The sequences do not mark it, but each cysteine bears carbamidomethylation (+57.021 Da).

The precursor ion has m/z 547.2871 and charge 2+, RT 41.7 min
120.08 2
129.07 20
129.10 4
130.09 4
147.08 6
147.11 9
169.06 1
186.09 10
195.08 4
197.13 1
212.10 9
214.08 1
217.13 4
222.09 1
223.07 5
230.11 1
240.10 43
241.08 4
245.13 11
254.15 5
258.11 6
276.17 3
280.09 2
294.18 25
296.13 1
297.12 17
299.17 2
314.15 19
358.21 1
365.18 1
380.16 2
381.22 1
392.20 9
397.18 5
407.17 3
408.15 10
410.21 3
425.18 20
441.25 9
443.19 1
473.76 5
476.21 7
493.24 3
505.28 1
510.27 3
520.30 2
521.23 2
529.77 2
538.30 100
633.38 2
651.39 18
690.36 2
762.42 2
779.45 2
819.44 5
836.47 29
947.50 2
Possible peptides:
  EQGQIPFFK (secure)
Modifications: none
Intensity explained: 77%
Bond coverage: 7 of 8
Stretches of unproven order: E1-Q2
Assigned peaks:
120.08 2 imm. F
129.07 20 none
129.10 4 y1-H2O
130.09 4 y1-NH3
147.08 6 none
147.11 9 y1
169.06 1 none
186.09 10 internal-QG
195.08 4 none
197.13 1 none
212.10 9 none
214.08 1 none
217.13 4 internal-PF-CO
222.09 1 none
223.07 5 none
230.11 1 a2
240.10 43 b2-H2O
241.08 4 b2-NH3
245.13 11 internal-PF
254.15 5 none
258.11 6 b2
276.17 3 y2-H2O
280.09 2 none
294.18 25 y2
296.13 1 none
297.12 17 b3-H2O
299.17 2 internal-GQI
314.15 19 internal-QGQ
358.21 1 internal-IPF
365.18 1 none
380.16 2 none
381.22 1 none
392.20 9 internal-PFF
397.18 5 none
407.17 3 none
408.15 10 none
410.21 3 none
425.18 20 b4-H2O
441.25 9 y3
443.19 1 b4
473.76 5 none
476.21 7 none
493.24 3 none
505.28 1 internal-IPFF
510.27 3 none
520.30 2 none
521.23 2 none
529.77 2 none
538.30 100 y4
633.38 2 none
651.39 18 y5
690.36 2 none
762.42 2 y6-NH3
779.45 2 y6
819.44 5 y7-NH3
836.47 29 y7
947.50 2 y8-NH3

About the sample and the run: Recorded for this sample: run type: standard. Fragmentation method: HCD. Sample: chemically synthesised peptides.